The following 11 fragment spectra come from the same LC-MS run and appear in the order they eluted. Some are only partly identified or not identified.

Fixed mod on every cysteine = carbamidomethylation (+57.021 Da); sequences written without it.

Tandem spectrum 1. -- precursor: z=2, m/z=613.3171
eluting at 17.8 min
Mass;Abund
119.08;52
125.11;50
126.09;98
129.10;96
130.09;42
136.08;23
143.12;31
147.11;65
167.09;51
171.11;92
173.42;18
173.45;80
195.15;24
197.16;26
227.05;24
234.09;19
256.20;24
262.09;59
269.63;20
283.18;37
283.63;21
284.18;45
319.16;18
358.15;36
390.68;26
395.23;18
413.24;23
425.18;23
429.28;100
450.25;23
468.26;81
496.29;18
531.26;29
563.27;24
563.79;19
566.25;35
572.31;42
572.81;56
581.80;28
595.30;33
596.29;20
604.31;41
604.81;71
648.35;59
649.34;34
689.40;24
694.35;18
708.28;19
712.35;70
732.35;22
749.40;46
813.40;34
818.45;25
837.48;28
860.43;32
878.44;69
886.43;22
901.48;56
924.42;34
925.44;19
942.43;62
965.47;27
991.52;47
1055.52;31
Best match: [+42.0106]-KLETPM[+15.9949]PSHK - fairly confident
Labelled peaks: 129.10 -> y(1)-H2O, 171.11 -> b(1), 468.26 -> y(4), 604.81 -> prec-NH3++, 712.35 -> y(6), 878.44 -> y(8)-CH4SO, 147.11 -> y(1), 942.43 -> y(8), 648.35 -> y(6)-CH4SO, 991.52 -> y(9)-CH4SO, 749.40 -> y(7)-CH4SO, 130.09 -> y(1)-NH3, 604.31 -> prec-H2O++, 813.40 -> y(7), 924.42 -> y(8)-H2O, 1055.52 -> y(9), 143.12 -> a(1), 531.26 -> b(9)-H2O++, 256.20 -> a(2), 450.25 -> y(4)-H2O, 413.24 -> b(3), 925.44 -> b(8)-NH3, 395.23 -> b(3)-H2O, 496.29 -> b(4)-H2O

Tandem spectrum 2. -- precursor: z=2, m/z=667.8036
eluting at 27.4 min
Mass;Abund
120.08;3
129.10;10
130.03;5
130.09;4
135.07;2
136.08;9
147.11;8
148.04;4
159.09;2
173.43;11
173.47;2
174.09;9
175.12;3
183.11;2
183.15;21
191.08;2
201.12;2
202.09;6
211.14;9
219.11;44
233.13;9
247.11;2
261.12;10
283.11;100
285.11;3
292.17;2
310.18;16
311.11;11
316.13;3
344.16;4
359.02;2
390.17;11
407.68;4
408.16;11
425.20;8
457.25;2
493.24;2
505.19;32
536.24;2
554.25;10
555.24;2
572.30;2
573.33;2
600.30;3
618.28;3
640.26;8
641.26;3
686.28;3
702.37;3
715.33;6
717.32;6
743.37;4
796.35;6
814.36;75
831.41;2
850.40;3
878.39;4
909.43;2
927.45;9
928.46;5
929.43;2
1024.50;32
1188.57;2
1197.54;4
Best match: M[+15.9949]YPLPYEDYK - confident
Labelled peaks: 283.11 -> a(2), 814.36 -> y(6), 1024.50 -> y(8), 505.19 -> int PYED, 183.15 -> int PL-CO, 310.18 -> y(2), 408.16 -> b(3), 390.17 -> int PYE, 311.11 -> b(2), 129.10 -> y(1)-H2O, 261.12 -> int YP, 554.25 -> y(4), 927.45 -> y(7), 233.13 -> int YP-CO, 211.14 -> int PL, 136.08 -> Y immonium, 425.20 -> y(3), 147.11 -> y(1), 715.33 -> int PLPYED, 796.35 -> y(6)-H2O, 717.32 -> y(5), 344.16 -> b(3)-CH4SO, 407.68 -> y(6)++, 130.09 -> y(1)-NH3, 536.24 -> y(4)-H2O, 247.11 -> b(2)-CH4SO, 909.43 -> y(7)-H2O, 292.17 -> y(2)-H2O

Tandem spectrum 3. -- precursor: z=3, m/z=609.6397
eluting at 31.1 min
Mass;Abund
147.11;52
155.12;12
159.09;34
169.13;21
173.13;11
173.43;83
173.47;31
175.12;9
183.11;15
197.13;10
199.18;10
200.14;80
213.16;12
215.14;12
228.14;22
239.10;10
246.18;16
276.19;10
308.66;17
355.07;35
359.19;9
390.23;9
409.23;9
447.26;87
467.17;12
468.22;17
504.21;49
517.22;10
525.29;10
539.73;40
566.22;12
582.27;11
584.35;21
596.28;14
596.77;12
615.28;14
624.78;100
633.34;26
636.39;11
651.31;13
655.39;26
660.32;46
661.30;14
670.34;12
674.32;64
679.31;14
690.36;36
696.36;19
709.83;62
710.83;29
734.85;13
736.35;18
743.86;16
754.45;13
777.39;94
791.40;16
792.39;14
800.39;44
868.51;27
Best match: NILEGVNNDAIGVAYVK, carrying a calcium ion in place of two protons (+37.947 Da) at an undetermined site - doubtful
Labelled peaks: 200.14 -> a(2), 147.11 -> y(1), 800.39 -> y(15)++, 228.14 -> b(2), 743.86 -> y(14)++, 246.18 -> y(2), 679.31 -> y(13)++, 734.85 -> y(14)-H2O++

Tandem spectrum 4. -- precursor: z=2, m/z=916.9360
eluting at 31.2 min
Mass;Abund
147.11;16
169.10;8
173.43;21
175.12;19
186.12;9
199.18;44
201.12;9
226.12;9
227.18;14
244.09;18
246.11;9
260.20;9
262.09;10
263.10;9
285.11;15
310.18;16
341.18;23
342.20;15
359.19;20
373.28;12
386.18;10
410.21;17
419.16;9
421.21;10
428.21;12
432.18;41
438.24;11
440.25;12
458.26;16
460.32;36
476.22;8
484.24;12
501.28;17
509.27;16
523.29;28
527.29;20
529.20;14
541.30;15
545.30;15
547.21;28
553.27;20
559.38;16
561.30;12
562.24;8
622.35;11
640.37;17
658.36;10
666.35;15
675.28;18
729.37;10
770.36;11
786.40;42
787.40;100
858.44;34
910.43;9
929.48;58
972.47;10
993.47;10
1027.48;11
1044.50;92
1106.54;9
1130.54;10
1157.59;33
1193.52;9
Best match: LIDSSFIM[+15.9949]EDLN[+0.9840]QYK - fairly confident
Labelled peaks: 199.18 -> a(2), 553.27 -> y(4), 310.18 -> y(2), 147.11 -> y(1), 342.20 -> b(3), 666.35 -> y(5), 227.18 -> b(2), 438.24 -> y(3), 421.21 -> y(3)-NH3, 910.43 -> y(7), 1106.54 -> y(9)-CH4SO

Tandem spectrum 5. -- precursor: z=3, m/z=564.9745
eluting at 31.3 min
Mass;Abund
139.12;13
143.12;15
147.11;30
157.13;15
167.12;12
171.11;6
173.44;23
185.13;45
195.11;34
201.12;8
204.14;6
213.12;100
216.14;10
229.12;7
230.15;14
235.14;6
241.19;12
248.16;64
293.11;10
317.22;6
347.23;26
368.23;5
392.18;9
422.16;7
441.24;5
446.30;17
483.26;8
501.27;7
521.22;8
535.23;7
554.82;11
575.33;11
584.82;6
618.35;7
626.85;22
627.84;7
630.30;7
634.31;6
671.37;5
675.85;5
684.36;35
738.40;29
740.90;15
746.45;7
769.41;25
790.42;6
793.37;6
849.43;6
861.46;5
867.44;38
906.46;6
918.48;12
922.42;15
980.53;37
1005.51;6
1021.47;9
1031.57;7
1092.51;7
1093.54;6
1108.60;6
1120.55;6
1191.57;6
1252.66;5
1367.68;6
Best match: [+42.0106]-IGIDGSKLEYEVVTK - fairly confident
Labelled peaks: 213.12 -> b(2), 248.16 -> y(2), 185.13 -> a(2), 867.44 -> y(7), 980.53 -> y(8), 684.36 -> y(12)++, 195.11 -> b(2)-H2O, 147.11 -> y(1), 738.40 -> y(6), 347.23 -> y(3), 769.41 -> y(14)++, 626.85 -> y(11)++, 446.30 -> y(4), 143.12 -> int GI-CO, 740.90 -> y(13)++, 230.15 -> y(2)-H2O, 575.33 -> y(5), 554.82 -> y(9)++, 216.14 -> int SK, 293.11 -> int EY, 392.18 -> int YEV, 201.12 -> int VT, 521.22 -> int EYEV, 229.12 -> int ID, 422.16 -> int EYE, 171.11 -> int GI, 849.43 -> y(7)-H2O, 1367.68 -> y(12), 441.24 -> b(4), 675.85 -> y(12)-NH3++, 1252.66 -> y(11)

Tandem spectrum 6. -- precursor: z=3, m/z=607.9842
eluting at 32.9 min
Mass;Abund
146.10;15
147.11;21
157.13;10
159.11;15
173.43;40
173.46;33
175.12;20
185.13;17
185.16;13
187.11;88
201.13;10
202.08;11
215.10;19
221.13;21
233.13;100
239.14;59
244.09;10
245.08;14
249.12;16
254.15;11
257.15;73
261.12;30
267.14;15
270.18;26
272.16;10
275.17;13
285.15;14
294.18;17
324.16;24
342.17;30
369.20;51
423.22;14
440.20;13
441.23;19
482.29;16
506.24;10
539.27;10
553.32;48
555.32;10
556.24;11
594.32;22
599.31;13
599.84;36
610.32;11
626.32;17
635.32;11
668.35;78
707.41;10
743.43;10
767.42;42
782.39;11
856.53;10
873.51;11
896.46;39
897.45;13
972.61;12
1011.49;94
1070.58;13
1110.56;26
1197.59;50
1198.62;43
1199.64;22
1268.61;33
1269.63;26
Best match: unassigned

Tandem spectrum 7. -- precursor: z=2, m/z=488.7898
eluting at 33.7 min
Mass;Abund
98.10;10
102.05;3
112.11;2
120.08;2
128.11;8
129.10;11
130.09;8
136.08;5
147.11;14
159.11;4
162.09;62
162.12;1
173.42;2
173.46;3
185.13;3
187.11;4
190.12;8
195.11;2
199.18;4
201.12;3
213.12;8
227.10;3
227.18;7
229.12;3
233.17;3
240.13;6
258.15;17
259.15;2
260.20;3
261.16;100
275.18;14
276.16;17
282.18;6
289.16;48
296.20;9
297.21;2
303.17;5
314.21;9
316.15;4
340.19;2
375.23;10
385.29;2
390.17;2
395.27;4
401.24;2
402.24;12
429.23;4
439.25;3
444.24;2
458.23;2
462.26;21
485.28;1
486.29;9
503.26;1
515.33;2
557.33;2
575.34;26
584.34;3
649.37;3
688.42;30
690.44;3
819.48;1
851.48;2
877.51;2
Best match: [+26.0157]-VYILSVEK - fairly confident
Labelled peaks: 261.16 -> a(2), 289.16 -> b(2), 688.42 -> y(6), 575.34 -> y(5), 462.26 -> y(4), 258.15 -> y(2)-H2O, 276.16 -> y(2), 147.11 -> y(1), 402.24 -> b(3), 129.10 -> y(1)-H2O, 98.10 -> a(1), 375.23 -> y(3), 296.20 -> int ILS-H2O, 314.21 -> int ILS, 130.09 -> y(1)-NH3, 227.18 -> int IL, 136.08 -> Y immonium, 429.23 -> int LSVE, 316.15 -> int SVE, 187.11 -> int SV, 199.18 -> int IL-CO, 159.11 -> int SV-CO, 584.34 -> b(5)-H2O, 102.05 -> E immonium, 201.12 -> int LS, 229.12 -> int VE, 515.33 -> b(4), 444.24 -> y(4)-H2O, 557.33 -> y(5)-H2O, 851.48 -> y(7)

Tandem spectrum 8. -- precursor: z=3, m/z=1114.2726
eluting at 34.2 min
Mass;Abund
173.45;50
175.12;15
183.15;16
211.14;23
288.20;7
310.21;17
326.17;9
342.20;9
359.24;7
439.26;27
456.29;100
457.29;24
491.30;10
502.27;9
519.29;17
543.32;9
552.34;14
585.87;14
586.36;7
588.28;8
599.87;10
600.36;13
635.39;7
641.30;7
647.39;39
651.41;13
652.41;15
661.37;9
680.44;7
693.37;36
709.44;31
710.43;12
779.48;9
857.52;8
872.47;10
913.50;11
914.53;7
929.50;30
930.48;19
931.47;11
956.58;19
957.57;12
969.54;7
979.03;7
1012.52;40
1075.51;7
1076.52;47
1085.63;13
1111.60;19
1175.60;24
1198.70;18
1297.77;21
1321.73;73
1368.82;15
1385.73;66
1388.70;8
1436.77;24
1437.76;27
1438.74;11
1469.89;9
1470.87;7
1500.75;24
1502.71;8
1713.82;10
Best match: KYNLKPLVEIVATGTGGVDPLVM[+15.9949]GM[+31.9898]GPVPAIR - fairly confident
Labelled peaks: 456.29 -> y(4), 1321.73 -> y(13)-CH4SO, 1385.73 -> y(13), 1076.52 -> y(10), 1012.52 -> y(10)-CH4SO, 647.39 -> b(5), 693.37 -> y(13)++, 709.44 -> y(7), 929.50 -> y(9), 439.26 -> y(4)-NH3, 1500.75 -> y(14), 1175.60 -> y(11), 211.14 -> int PL, 1297.77 -> b(11), 1111.60 -> y(11)-CH4SO, 956.58 -> b(8), 1198.70 -> b(10), 519.29 -> b(4), 310.21 -> int PLV, 183.15 -> int PL-CO, 652.41 -> y(6), 1368.82 -> b(12), 175.12 -> y(1), 552.34 -> int PLVEI, 600.36 -> b(10)++ iso1, 1085.63 -> b(9), 651.41 -> int PLVEIV, 491.30 -> a(4), 872.47 -> y(8), 599.87 -> b(10)++, 543.32 -> b(9)++, 661.37 -> y(13)-CH4SO++, 502.27 -> b(4)-NH3, 342.20 -> int LVE, 326.17 -> int DPL, 1469.89 -> b(13), 857.52 -> b(7), 635.39 -> y(6)-NH3, 359.24 -> y(3), 969.54 -> b(19)-H2O++, 288.20 -> y(2)

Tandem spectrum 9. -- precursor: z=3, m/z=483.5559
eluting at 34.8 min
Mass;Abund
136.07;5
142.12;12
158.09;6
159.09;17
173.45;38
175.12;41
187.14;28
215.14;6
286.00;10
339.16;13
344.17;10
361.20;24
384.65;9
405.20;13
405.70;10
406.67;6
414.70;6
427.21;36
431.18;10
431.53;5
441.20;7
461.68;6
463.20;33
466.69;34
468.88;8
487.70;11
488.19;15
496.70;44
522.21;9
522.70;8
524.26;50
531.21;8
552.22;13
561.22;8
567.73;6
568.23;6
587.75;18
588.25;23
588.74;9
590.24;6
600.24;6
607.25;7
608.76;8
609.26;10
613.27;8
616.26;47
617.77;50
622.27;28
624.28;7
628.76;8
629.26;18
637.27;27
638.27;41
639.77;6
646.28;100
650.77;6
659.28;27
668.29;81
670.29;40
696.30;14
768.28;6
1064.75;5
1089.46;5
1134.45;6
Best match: ITLEAFPDYWR with a calcium ion in place of two protons (+37.947 Da); the site is not settled - fairly confident
Labelled peaks: 668.29 -> y(10)++, 617.77 -> y(9)++, 524.26 -> y(3), 496.70 -> y(7)++, 175.12 -> y(1), 187.14 -> a(2), 659.28 -> y(10)-H2O++, 361.20 -> y(2), 159.09 -> W immonium, 488.19 -> y(7)-NH3++, 552.22 -> y(8)-H2O++, 487.70 -> y(7)-H2O++, 609.26 -> y(9)-NH3++, 344.17 -> y(2)-NH3, 608.76 -> y(9)-H2O++, 561.22 -> y(8)++, 215.14 -> b(2), 158.09 -> y(1)-NH3, 136.07 -> Y immonium

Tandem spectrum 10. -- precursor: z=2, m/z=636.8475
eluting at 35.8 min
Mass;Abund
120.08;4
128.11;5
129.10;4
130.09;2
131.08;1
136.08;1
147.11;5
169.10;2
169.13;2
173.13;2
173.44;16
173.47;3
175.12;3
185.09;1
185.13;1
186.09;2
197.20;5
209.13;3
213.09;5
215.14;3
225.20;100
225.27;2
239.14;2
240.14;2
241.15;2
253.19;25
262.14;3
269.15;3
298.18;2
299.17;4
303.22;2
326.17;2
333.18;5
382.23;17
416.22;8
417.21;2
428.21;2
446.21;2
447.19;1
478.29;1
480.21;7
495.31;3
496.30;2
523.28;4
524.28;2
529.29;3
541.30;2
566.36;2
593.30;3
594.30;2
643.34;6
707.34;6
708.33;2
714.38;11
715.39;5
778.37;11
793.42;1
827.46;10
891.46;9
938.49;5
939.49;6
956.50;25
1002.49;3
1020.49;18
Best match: [+26.0157]-LIELANLM[+15.9949]ADK - leaning
Labelled peaks: 225.20 -> a(2), 253.19 -> b(2), 956.50 -> y(9)-CH4SO, 1020.49 -> y(9), 382.23 -> b(3), 778.37 -> y(7), 714.38 -> y(7)-CH4SO, 891.46 -> y(8), 416.22 -> y(4)-CH4SO, 480.21 -> y(4), 707.34 -> y(6), 643.34 -> y(6)-CH4SO, 333.18 -> y(3), 147.11 -> y(1), 129.10 -> y(1)-H2O, 495.31 -> b(4), 593.30 -> y(5), 262.14 -> y(2), 1002.49 -> y(9)-H2O, 428.21 -> int ELAN, 186.09 -> int AN, 566.36 -> b(5), 130.09 -> y(1)-NH3, 447.19 -> int LM[+15.9949]AD

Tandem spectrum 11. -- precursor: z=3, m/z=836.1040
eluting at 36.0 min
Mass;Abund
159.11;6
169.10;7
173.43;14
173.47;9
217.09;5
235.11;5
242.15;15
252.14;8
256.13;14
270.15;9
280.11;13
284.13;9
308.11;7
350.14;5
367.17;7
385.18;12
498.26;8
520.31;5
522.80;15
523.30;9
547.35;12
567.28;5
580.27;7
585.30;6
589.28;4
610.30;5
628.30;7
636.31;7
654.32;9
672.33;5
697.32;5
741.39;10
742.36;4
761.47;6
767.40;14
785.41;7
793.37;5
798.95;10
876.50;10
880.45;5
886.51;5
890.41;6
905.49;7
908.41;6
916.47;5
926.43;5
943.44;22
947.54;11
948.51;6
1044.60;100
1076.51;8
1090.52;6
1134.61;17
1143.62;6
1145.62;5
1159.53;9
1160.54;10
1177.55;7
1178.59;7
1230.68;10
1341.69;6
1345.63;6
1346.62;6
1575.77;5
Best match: [+42.0106]-NIDKDISDFSVSVPADTISSIIK - leaning
Labelled peaks: 1044.60 -> y(10), 943.44 -> b(8), 242.15 -> a(2), 522.80 -> y(10)++, 547.35 -> y(5), 385.18 -> b(3), 947.54 -> y(9), 741.39 -> b(6), 876.50 -> y(8), 1230.68 -> y(12), 1160.54 -> b(10)-NH3, 1159.53 -> b(10)-H2O, 270.15 -> b(2), 284.13 -> int PAD, 252.14 -> b(2)-H2O, 498.26 -> int PADTI, 169.10 -> int PA, 628.30 -> b(5), 367.17 -> b(3)-H2O, 580.27 -> b(10)-H2O++, 1177.55 -> b(10), 761.47 -> y(7), 1346.62 -> b(12)-NH3, 1345.63 -> b(12)-H2O, 1090.52 -> b(9), 235.11 -> int FS, 926.43 -> b(8)-NH3, 350.14 -> int SDF, 610.30 -> b(5)-H2O, 589.28 -> b(10)++

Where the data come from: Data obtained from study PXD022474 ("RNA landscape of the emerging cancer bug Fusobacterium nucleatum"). The sample is from Fusobacterium nucleatum subsp. nucleatum ATCC 23726. The sample: strain: ATCC 23726. Digestion enzyme: trypsin. Mass spectrometer Orbitrap Fusion, fragmentation HCD.